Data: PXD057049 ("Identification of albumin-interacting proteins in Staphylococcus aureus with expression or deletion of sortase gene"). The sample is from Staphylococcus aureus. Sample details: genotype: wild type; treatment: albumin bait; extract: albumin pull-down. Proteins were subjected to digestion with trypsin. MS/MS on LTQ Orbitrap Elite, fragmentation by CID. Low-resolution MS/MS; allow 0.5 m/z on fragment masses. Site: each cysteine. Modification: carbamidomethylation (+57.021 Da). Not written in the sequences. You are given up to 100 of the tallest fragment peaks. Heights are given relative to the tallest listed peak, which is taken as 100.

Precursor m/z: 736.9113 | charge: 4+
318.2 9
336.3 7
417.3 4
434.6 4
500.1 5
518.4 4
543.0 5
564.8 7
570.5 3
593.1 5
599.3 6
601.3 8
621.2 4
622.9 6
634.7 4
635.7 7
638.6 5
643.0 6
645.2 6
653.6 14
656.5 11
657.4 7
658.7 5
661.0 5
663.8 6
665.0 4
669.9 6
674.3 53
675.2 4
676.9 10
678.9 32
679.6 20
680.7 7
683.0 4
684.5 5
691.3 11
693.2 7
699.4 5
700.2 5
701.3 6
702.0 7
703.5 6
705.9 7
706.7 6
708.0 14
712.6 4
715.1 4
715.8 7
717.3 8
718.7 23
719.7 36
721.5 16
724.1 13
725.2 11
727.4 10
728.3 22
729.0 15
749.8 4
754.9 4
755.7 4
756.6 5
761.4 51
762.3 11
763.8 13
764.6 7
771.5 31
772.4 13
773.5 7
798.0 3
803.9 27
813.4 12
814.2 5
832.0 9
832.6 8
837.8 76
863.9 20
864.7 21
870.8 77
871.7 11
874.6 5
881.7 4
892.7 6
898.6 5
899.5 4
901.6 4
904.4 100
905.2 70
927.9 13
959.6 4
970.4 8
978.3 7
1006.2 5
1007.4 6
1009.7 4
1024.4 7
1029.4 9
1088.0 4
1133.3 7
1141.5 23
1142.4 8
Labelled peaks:
674.3 → y6
771.5 → y7
763.8 → y14^2
813.4 → y15^2
863.9 → y16^2
927.9 → y17^2
729.0 → y20^3
1141.5 → y21^2
837.8 → y23^3
870.8 → y24^3
904.4 → y25^3
336.3 → b3
761.4 → b7
318.2 → b3-H2O
719.7 → y13^2 or b20-H2O^3
803.9 → y22^3 or y15-H2O^2
675.2 → y6 iso1
762.3 → b7 iso1
772.4 → y7 iso1
Proposed peptide: AYTVTKPQTTQTVSKIAQVKPNNTGIR
Confidence: 0.99
Modified residues: none | Formula: C128H218N38O41 | Calculated mass: 2943.6142 Da | Intensity explained: 47% | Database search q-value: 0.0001 | Order taken from the database: A1-Y2, T5-K6, Q8-T10, S14-K20, N22-R27